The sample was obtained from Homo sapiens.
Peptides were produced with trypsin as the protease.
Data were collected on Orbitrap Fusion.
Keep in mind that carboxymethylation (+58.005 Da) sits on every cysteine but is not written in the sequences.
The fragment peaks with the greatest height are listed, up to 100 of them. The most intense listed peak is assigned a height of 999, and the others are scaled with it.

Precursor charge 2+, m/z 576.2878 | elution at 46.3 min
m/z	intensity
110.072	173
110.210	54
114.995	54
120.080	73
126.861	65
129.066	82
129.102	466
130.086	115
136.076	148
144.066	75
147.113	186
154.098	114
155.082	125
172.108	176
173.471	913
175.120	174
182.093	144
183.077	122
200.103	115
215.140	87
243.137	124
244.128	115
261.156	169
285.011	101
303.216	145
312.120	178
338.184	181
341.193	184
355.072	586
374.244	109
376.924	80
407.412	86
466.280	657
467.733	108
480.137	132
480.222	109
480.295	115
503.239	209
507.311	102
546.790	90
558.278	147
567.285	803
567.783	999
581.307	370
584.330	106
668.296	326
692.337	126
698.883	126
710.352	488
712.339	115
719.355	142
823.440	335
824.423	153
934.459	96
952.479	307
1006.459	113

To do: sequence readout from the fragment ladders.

Precursor (2+) at m/z 576.2878: neutral mass 1150.561 Da.

y ions, from the C-terminus, starting at water plus a proton (19.018):
y1 147.113: +128.095 = K
y2 303.216: +156.103 = R
y3 466.280: +163.064 = Y
y4 581.307: +115.027 = D
y5 710.352: +129.045 = E
y6 823.440: +113.088 = L/I
y7 952.479: +129.039 = E
From the last y ion up to MH+: 199.09 = a gap that may be A + Q (this step gives no order)

Partial sequence: (199.09 Da)ELEDYRK. L is written for L/I.

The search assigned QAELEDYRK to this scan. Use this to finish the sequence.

The gap of 199.09 is QA, calculated 199.096.
Total: 1150.562 Da calculated, 1150.561 Da from the precursor.

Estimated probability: 99%
Labelled peaks:
* 129.102 = y1-H2O
* 130.086 = y1-NH3
* 136.076 = imm Y
* 147.113 = y1
* 172.108 = a2
* 182.093 = b2-H2O
* 183.077 = b2-NH3
* 200.103 = b2
* 215.140 = int(EL-CO)
* 243.137 = int(EL)
* 303.216 = y2
* 312.120 = b3-NH3
* 466.280 = y3
* 467.733 = y7-H2O^2+
* 503.239 = b8^2+
* 567.285 = parent-H2O^2+
* 567.783 = parent-NH3^2+
* 581.307 = y4
* 668.296 = b6-H2O
* 692.337 = y5-H2O
* 710.352 = y5
* 823.440 = y6
* 952.479 = y7